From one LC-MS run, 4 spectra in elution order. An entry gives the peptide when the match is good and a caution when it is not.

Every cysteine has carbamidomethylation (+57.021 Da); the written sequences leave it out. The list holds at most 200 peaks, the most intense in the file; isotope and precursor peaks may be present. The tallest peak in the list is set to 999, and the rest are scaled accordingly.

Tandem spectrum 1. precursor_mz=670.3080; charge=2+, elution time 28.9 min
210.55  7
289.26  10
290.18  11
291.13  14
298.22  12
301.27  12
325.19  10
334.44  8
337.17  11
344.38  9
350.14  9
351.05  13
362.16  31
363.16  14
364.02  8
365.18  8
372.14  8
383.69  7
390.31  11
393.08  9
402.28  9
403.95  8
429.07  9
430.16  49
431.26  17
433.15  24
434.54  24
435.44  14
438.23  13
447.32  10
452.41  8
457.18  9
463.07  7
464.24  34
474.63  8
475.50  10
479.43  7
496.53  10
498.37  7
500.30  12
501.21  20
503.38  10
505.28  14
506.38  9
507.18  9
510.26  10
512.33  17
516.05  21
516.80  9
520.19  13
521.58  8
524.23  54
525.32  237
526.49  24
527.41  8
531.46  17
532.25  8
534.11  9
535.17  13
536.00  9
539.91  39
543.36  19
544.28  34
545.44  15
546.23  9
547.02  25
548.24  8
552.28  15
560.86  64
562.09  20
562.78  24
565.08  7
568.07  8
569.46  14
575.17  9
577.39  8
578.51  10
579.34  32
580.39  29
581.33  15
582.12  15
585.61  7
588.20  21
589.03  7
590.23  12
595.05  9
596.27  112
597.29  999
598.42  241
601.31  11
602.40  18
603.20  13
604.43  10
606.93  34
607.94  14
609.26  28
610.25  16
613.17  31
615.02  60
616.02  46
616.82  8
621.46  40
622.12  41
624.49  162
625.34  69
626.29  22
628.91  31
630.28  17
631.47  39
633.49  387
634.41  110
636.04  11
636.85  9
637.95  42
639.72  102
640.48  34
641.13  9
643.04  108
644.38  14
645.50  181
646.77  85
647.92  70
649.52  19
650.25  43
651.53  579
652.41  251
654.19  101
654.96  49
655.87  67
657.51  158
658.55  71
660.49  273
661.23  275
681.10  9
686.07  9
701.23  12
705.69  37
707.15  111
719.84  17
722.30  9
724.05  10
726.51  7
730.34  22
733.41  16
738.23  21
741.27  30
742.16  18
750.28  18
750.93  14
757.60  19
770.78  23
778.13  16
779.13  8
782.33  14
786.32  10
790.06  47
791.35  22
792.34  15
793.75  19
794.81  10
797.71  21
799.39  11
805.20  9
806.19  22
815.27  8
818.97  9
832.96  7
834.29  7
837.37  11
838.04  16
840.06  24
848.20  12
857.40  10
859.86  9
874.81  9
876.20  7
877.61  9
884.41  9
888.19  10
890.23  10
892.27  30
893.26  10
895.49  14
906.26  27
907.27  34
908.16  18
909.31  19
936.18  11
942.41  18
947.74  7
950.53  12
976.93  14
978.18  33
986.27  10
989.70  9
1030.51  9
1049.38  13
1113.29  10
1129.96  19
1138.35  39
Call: NSCATVYNGYGK[Label:13C(6)], 0.85
Formula: C50[13C]6H84N16O20S | Mass error: +3.3 ppm | Order not fixed by the main ion series: N1-C3, T5-V6, G9-K12
Labelled peaks:
* 430.16 = y(4)
* 544.28 = y(5)
* 707.15 = y(6)
* 362.16 = b(3)
* 433.15 = b(4)
* 633.49 = b(6)
* 516.05 = b(5)-H2O
* 892.27 = b(8)-H2O
* 661.23 = parent-H2O++
* 431.26 = y(4) isotope
* 545.44 = y(5) isotope
* 634.41 = b(6) isotope
* 893.26 = b(8)-H2O isotope

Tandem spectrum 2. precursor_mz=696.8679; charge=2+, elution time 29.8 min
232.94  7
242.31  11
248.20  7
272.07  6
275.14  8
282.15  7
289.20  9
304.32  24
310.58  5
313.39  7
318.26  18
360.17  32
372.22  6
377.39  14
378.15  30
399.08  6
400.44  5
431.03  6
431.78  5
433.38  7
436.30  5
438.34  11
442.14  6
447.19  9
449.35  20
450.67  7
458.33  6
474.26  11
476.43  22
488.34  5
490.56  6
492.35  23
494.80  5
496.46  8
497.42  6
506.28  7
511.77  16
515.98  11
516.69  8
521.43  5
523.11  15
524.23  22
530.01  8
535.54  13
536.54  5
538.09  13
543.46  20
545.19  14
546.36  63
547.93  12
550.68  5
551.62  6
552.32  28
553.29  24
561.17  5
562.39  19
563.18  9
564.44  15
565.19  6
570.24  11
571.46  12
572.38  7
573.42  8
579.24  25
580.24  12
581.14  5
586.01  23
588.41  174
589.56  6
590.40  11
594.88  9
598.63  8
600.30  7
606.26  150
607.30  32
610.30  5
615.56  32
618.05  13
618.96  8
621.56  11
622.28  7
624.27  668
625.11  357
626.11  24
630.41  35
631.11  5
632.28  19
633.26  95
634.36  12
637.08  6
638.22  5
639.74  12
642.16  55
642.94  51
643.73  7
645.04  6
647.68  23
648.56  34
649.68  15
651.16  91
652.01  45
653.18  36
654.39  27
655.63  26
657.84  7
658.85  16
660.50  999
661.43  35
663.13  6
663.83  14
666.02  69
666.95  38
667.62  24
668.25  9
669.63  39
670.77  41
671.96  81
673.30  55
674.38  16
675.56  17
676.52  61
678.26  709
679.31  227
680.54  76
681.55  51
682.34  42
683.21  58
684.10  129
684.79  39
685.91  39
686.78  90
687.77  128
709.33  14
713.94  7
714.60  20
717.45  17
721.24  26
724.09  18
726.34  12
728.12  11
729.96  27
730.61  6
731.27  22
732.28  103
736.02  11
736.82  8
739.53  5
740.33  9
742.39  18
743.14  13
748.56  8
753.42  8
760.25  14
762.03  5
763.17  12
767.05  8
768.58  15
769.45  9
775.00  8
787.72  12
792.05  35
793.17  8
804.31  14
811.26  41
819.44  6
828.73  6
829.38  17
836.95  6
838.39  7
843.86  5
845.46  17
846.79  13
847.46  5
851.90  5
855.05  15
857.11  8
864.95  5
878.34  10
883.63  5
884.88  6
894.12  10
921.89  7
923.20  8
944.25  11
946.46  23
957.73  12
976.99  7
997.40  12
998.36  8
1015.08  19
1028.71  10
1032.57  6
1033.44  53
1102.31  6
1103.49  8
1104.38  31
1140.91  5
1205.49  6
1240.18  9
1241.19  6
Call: CQASTIVSPAPGAK[Label:13C(6)], 0.85
Formula: C52[13C]6H99N17O20S | Mass error: +2.7 ppm | Order not fixed by the main ion series: C1-A3, T5-I6, P9-A10, P11-K14
Labelled peaks:
* 378.15 = y(4)
* 546.36 = y(6)
* 633.26 = y(7)
* 732.28 = y(8)
* 946.46 = y(10)
* 1033.44 = y(11)
* 687.77 = parent-H2O++
* 634.36 = y(7) isotope

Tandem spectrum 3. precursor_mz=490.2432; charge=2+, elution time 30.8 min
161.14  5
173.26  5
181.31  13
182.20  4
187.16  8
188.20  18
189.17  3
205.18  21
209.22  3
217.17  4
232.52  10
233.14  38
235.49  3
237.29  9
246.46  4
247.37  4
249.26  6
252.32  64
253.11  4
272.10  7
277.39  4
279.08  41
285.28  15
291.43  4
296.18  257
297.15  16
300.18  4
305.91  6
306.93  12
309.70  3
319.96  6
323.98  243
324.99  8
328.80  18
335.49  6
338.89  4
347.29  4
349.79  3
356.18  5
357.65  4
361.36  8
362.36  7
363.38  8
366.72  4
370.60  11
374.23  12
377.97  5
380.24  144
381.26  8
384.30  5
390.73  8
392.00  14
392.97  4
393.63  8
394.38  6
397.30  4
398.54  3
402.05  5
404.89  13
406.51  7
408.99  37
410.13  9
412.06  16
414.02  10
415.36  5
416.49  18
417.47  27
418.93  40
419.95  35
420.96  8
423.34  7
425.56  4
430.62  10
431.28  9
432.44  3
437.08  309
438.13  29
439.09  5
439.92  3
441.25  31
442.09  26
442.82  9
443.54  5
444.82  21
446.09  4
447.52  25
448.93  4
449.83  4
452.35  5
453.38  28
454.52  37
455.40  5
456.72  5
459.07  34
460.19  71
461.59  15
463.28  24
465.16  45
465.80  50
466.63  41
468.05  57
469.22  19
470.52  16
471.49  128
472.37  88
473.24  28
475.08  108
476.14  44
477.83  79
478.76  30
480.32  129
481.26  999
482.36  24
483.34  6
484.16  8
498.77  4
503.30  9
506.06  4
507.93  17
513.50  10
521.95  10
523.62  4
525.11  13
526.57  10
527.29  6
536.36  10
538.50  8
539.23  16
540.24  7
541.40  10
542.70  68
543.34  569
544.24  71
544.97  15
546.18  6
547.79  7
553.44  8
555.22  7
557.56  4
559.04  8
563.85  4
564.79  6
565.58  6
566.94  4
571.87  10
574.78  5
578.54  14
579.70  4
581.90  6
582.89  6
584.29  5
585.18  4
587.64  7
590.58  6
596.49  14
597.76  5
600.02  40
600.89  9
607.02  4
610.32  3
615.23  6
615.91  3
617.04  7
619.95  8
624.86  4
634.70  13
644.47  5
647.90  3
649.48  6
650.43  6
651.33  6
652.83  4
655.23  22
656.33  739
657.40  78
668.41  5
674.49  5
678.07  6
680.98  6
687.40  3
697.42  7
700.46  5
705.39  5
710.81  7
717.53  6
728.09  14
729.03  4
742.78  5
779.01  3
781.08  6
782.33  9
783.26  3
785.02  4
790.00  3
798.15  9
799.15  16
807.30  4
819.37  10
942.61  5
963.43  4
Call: CYIYQAR[Label:13C(6)], 0.75; CYLYQAR[Label:13C(6)], 0.20
These differ only by I and L, which have the same mass.
Labelled peaks (best match):
* 252.32 = y(2)
* 380.24 = y(3)
* 543.34 = y(4)
* 656.33 = y(5)
* 323.98 = b(2)
* 437.08 = b(3)
* 600.02 = b(4)
* 296.18 = a(2)
* 481.26 = parent-H2O++
* 381.26 = y(3) isotope
* 438.13 = b(3) isotope
* 544.24 = y(4) isotope
* 600.89 = b(4) isotope
* 657.40 = y(5) isotope

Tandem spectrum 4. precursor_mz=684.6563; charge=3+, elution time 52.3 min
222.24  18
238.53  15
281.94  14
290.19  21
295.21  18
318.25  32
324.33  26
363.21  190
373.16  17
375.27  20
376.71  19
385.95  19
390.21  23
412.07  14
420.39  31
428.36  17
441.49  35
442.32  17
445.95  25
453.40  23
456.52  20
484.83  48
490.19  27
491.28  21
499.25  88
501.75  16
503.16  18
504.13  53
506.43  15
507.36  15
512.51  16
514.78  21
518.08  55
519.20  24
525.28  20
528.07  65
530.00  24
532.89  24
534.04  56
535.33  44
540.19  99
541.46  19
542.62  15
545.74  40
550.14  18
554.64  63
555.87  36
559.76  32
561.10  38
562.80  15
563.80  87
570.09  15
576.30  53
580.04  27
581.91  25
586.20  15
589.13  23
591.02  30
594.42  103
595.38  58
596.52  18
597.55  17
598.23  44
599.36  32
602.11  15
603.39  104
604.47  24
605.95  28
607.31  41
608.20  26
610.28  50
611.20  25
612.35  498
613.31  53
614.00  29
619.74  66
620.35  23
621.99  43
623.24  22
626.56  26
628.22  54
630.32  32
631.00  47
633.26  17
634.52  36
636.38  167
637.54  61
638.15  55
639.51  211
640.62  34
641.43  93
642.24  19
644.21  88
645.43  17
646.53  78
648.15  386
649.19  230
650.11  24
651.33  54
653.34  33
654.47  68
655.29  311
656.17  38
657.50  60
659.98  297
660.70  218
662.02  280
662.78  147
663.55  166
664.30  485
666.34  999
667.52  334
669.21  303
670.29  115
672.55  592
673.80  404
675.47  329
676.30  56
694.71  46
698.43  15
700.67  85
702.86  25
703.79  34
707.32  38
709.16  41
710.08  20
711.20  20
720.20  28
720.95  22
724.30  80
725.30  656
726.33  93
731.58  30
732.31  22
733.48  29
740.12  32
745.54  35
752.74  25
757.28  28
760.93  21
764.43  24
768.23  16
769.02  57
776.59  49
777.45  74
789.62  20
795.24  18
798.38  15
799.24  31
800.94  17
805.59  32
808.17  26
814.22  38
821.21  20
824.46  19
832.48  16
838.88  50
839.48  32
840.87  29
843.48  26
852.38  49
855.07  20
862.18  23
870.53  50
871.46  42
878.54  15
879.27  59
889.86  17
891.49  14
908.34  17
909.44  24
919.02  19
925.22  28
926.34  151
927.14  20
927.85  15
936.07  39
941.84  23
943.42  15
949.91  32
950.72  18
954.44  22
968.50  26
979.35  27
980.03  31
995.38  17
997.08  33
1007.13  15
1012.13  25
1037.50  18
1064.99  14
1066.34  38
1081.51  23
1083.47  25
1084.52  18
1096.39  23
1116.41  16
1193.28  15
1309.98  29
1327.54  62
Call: CK[Label:13C(6)]PGYWGLSASNPEGCTR[Label:13C(6)], 0.99
Formula: C74[13C]12H130N26O28S2 | Mass error: +3.8 ppm | Order not fixed by the main ion series: C1-Y5, W6-L8, S9-A10, S11-N12, G15-R18
Labelled peaks:
* 499.25 = y(4)
* 628.22 = y(5)
* 725.30 = y(6)
* 363.21 = y(6)++
* 926.34 = y(8)
* 612.35 = b(5)
* 968.50 = b(8)
* 563.80 = b(10)++
* 1327.54 = b(12)
* 664.30 = b(12)++
* 655.29 = b(12)-H2O++
* 613.31 = b(5) isotope
* 726.33 = y(6) isotope

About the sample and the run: The sample derives from Mus musculus. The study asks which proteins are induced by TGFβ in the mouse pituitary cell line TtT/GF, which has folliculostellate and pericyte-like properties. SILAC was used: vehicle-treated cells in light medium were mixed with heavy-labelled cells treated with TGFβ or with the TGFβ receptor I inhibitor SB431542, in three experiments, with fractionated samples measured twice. The digestion used trypsin. Spectra were acquired on LTQ Orbitrap. Fragment m/z values are accurate only to about 0.5.